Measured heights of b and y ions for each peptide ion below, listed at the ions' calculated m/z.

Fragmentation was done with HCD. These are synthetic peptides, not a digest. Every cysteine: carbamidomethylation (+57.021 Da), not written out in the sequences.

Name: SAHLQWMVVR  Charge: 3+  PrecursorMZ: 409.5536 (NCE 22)
[159.076,15] = b2+
[175.119,72] = y1+
[187.132,47] = y3++
[205.113,3] = b4++
[252.652,50] = y4++
[269.143,35] = b5++
[274.187,234] = y2+
[296.135,72] = b3+
[345.691,40] = y5++
[362.182,107] = b6++
[373.256,999] = y3+
[427.703,41] = b7++
[477.237,6] = b8++
[504.296,421] = y4+
[534.792,20] = y8++
[537.278,288] = b5+
[570.311,18] = y9++
[690.376,110] = y5+
[723.357,248] = b6+
[854.398,43] = b7+
[953.466,3] = b8+

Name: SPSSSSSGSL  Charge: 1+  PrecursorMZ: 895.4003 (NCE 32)
[132.102,52] = y1+
[185.092,486] = b2+
[219.134,86] = y2+
[272.124,671] = b3+
[276.155,126] = y3+
[359.156,633] = b4+
[363.187,143] = y4+
[446.188,475] = b5+
[450.219,115] = y5+
[533.220,224] = b6+
[537.251,196] = y6+
[620.252,172] = b7+
[624.284,143] = y7+
[677.274,296] = b8+
[711.316,93] = y8+
[764.306,295] = b9+
[808.368,999] = y9+

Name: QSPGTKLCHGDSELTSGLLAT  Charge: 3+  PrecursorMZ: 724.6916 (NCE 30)
[120.066,529] = y1+
[191.103,576] = y2+
[216.098,376] = b2+
[300.161,21] = b6++
[304.187,54] = y3+
[313.151,30] = b3+
[471.220,25] = b5+
[505.248,19] = b9++
[699.309,252] = b13++
[755.851,289] = b14++
[787.380,44] = y15++
[806.375,145] = b15++
[849.891,61] = b16++
[872.429,45] = b8+
[878.402,999] = b17++
[934.944,521] = b18++
[991.486,84] = b19++
[1009.488,50] = b9+
[1066.510,30] = b10+

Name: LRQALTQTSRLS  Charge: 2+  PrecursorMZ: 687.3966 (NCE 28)
[219.134,76] = y2+
[270.192,299] = b2+
[375.235,66] = y3+
[398.251,43] = b3+
[462.267,65] = y4+
[469.288,46] = b4+
[563.315,55] = y5+
[578.333,999] = b10++
[582.372,131] = b5+
[630.855,57] = y11++
[634.875,863] = b11++
[691.373,121] = y6+
[792.421,190] = y7+
[811.478,141] = b7+
[905.505,102] = y8+
[912.526,56] = b8+
[976.542,114] = y9+
[1104.601,421] = y10+

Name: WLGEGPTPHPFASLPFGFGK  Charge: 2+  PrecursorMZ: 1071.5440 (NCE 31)
[147.113,79] = y1+
[204.134,338] = y2+
[300.171,117] = b2+
[351.203,244] = y3+
[357.192,64] = b3+
[408.224,435] = y4+
[486.235,42] = b4+
[543.256,23] = b5+
[555.293,132] = y5+
[584.313,10] = y11++
[640.309,14] = b6+
[652.345,999] = y6+
[652.843,17] = y12++
[689.333,18] = b13++
[701.369,62] = y13++
[741.357,35] = b7+
[745.875,12] = b14++
[751.893,7] = y14++
[765.429,74] = y7+
[794.401,13] = b15++
[800.420,27] = y15++
[828.930,176] = y16++
[838.409,9] = b8+
[852.461,92] = y8+
[867.936,8] = b16++
[893.452,37] = y17++
[896.446,10] = b17++
[921.962,203] = y18++
[923.499,60] = y9+
[969.981,12] = b18++
[975.468,234] = b9+
[978.504,75] = y19++
[998.491,9] = b19++
[1070.567,32] = y10+
[1167.620,363] = y11+
[1219.589,33] = b11+
[1290.627,56] = b12+
[1304.679,59] = y12+
[1377.659,72] = b13+
[1401.731,160] = y13+
[1490.743,186] = b14+
[1502.779,13] = y14+
[1587.795,7] = b15+
[1599.832,36] = y15+
[1656.853,44] = y16+
[1734.864,34] = b16+
[1791.885,31] = b17+
[1842.917,34] = y18+
[1938.954,17] = b18+
[1995.975,7] = b19+

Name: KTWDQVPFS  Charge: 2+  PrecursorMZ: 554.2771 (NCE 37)
[106.050,228] = y1+
[230.150,56] = b2+
[253.118,423] = y2+
[266.132,7] = b4++
[330.161,72] = b5++
[350.171,850] = y3+
[379.695,10] = b6++
[416.229,90] = b3+
[428.222,7] = b7++
[449.239,30] = y4+
[531.256,237] = b4+
[659.315,473] = b5+
[758.383,999] = b6+
[855.436,15] = b7+
[1002.504,18] = b8+

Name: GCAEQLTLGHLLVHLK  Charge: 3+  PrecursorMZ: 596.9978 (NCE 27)
[147.113,15] = y1+
[218.059,284] = b2+
[260.197,30] = y2+
[289.096,79] = b3+
[397.256,48] = y3+
[418.139,24] = b4+
[430.279,17] = y7++
[458.790,29] = y8++
[496.324,30] = y4+
[515.332,37] = y9++
[546.198,7] = b5+
[565.856,113] = y10++
[609.408,37] = y5+
[622.398,142] = y11++
[659.282,9] = b6+
[686.427,175] = y12++
[722.492,28] = y6+
[750.948,348] = y13++
[765.398,4] = b14++
[786.467,999] = y14++
[859.551,31] = y7+
[916.573,85] = y8+
[1029.657,33] = y9+
[1130.704,43] = y10+
[1243.788,13] = y11+

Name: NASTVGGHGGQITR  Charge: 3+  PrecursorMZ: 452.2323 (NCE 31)
[175.119,146] = y1+
[186.087,335] = b2+
[273.119,23] = b3+
[276.167,67] = y2+
[384.709,362] = y7++
[413.220,147] = y8++
[441.731,999] = y9++
[491.265,637] = y10++
[541.789,330] = y11++
[574.331,137] = y5+
[585.305,842] = y12++
[620.823,237] = y13++
[631.352,544] = y6+
[768.411,90] = y7+
[825.433,111] = y8+
[882.454,387] = y9+
[981.522,68] = y10+

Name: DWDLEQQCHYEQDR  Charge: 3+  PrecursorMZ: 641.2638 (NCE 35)
[175.119,999] = y1+
[290.146,130] = y2+
[302.114,829] = b2+
[417.140,388] = b3+
[418.204,432] = y3+
[424.188,267] = y6++
[504.204,116] = y7++
[547.247,762] = y4+
[696.784,266] = y10++
[710.310,958] = y5+
[753.326,293] = y11++
[810.839,328] = y12++
[847.369,787] = y6+
[1007.400,893] = y7+
[1135.458,453] = y8+
[1263.517,94] = y9+
[1392.560,90] = y10+

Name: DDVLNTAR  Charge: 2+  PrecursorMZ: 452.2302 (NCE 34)
[175.119,192] = y1+
[231.061,430] = b2+
[246.156,52] = y2+
[287.669,5] = y5++
[330.130,128] = b3+
[347.204,127] = y3+
[461.247,696] = y4+
[574.331,999] = y5+
[673.399,227] = y6+
[788.426,10] = y7+

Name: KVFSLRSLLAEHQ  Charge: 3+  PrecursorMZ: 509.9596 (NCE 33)
[147.076,999] = y1+
[228.171,62] = b2+
[284.135,291] = y2+
[366.232,17] = b6++
[413.178,40] = y3+
[466.290,20] = b8++
[484.215,61] = y4+
[522.832,17] = b9++
[558.350,38] = b10++
[577.320,112] = y10++
[597.299,46] = y5+
[622.872,87] = b11++
[650.854,987] = y11++
[691.401,131] = b12++
[700.388,584] = y12++
[1115.693,18] = b10+
[1244.736,34] = b11+

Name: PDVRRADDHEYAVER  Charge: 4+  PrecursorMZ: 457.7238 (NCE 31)
[175.119,204] = y1+
[202.119,22] = y3++
[213.087,59] = b2+
[237.637,25] = y4++
[304.162,276] = y2+
[309.154,43] = b8+++
[312.155,3] = b3+
[312.682,8] = b5++
[319.169,47] = y5++
[354.841,210] = b9+++
[383.690,6] = y6++
[397.855,439] = b10+++
[402.179,3] = y10+++
[403.230,501] = y3+
[405.714,117] = b7++
[452.209,180] = b11+++
[452.220,180] = y7++
[463.228,999] = b8++
[468.257,10] = b4+
[474.267,899] = y4+
[475.888,54] = b12+++
[531.757,733] = b9++
[539.269,36] = y13+++
[551.925,3] = b14+++
[577.612,19] = y14+++
[596.279,382] = b10++
[602.765,5] = y10++
[637.330,364] = y5+
[677.810,50] = b11++
[713.329,51] = b12++
[762.863,5] = b13++
[766.373,57] = y6+
[810.422,7] = b7+
[903.432,6] = y7+
[925.449,20] = b8+

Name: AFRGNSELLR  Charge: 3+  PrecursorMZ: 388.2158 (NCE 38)
[175.119,999] = y1+
[188.111,7] = b3++
[201.147,13] = y3++
[219.113,49] = b2+
[288.203,699] = y2+
[317.159,13] = b6++
[375.214,119] = b3+
[401.287,842] = y3+
[432.235,97] = b4+
[472.767,58] = y8++
[530.330,156] = y4+
[546.278,250] = b5+
[617.362,59] = y5+
[633.310,160] = b6+
[731.405,15] = y6+
[762.353,49] = b7+
[788.426,61] = y7+